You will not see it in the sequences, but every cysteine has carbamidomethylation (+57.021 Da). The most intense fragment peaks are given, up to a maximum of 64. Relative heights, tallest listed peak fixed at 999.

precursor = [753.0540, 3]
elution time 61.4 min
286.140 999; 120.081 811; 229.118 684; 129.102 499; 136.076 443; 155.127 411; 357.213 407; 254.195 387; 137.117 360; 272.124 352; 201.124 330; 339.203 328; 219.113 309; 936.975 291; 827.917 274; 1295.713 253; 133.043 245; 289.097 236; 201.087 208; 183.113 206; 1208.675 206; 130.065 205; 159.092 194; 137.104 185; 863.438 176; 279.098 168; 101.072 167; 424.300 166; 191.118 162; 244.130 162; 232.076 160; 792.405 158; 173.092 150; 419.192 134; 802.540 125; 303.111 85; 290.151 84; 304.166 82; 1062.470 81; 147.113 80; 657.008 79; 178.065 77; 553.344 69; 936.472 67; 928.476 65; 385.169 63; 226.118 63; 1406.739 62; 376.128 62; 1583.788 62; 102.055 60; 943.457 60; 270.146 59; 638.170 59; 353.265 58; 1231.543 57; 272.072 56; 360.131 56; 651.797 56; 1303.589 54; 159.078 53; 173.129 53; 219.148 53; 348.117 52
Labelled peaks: 286.140 b3; 120.081 immonium F; 229.118 b2; 155.127 y1; 254.195 y2; 137.117 y1-H2O; 272.124 int(DGV); 201.124 a2; 219.113 int(FA); 936.975 y17++; 827.917 y15++; 1295.713 y12; 133.043 immonium C(cam); 289.097 int(CQ); 201.087 int(EA); 1208.675 y11; 863.438 y16++; 101.072 immonium Q; 424.300 y4; 191.118 int(FA-CO); 232.076 int(AC); 792.405 y14++; 173.092 int(EA-CO); 419.192 int(DGVF); 802.540 y7; 303.111 int(AAC); 290.151 int(FAA); 304.166 int(GVF); 553.344 y5; 928.476 y17-NH3++; 1406.739 y13-NH3; 376.128 int(CQS); 1583.788 y14; 102.055 immonium E; 353.265 y3; 360.131 int(ACQ)
Likeliest peptide: IDGVFAACQSGSFDK[+8.0142]LEAVVK[+8.0142] (secure)
Chemical formula: C87[13C]12H157N21[15N]4O32S
Monoisotopic mass: 2256.1431 Da
Precursor error: -1.3 ppm
Share of listed intensity explained: 68%
Bonds covered: 14 of 20
Protein: Replication factor C subunit 4 (RFC4, P35249)
Protein positions: 274-294
Organism: Homo sapiens
Order taken from the database: I1-D2, C8-Q9, G11-D14, K15-L16

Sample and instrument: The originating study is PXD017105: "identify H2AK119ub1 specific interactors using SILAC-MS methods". The biological source of the sample is Homo sapiens. The sample: strain: HEK293T; material: nuclear extract pull-down; extract: mononucleosome pull-down, in-gel digest; bait: H2AK119ub1 mononucleosome and unmodified H2A mononucleosome mixed. Digested with trypsin. Peptides were fragmented with HCD and the spectra were recorded on Q Exactive.